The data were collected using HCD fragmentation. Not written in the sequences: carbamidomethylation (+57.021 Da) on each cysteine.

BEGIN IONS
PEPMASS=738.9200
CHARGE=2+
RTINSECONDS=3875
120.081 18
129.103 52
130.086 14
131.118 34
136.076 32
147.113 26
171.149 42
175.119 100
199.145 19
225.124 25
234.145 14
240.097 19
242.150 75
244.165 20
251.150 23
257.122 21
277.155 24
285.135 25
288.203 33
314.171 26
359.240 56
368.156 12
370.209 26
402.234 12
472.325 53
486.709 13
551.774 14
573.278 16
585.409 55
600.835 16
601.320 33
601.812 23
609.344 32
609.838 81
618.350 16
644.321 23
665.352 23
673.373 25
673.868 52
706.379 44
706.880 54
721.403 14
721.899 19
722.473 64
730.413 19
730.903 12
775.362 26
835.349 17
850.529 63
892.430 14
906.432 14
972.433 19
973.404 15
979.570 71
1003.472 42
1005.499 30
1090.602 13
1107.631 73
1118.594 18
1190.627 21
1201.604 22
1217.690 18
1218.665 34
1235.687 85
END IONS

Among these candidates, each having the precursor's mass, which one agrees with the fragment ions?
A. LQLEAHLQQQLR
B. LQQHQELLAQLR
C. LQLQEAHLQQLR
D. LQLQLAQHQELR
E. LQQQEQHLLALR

(E)
Matched b and y ions by option: 5 for A, 7 for B, 5 for C, 5 for D and 15 for E.

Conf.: 0.99
Peak identities: y1 = 175.119; y2 = 288.203; y3 = 359.240; y4 = 472.325; y5 = 585.409; y6 = 722.473; y7 = 850.529; y8 = 979.570; y9 = 1107.631; y10 = 1235.687; y10 2+ = 618.350; b2 = 242.150; b3 = 370.209; b7 = 892.430; b9 = 1118.594; y9-NH3 = 1090.602; y10-NH3 = 1218.665; y10-H2O 2+ = 609.344; y10-NH3 2+ = 609.838; y11-H2O 2+ = 673.373; y11-NH3 2+ = 673.868; b2-NH3 = 225.124; precursor-NH3 2+ = 730.413; internal HL = 251.150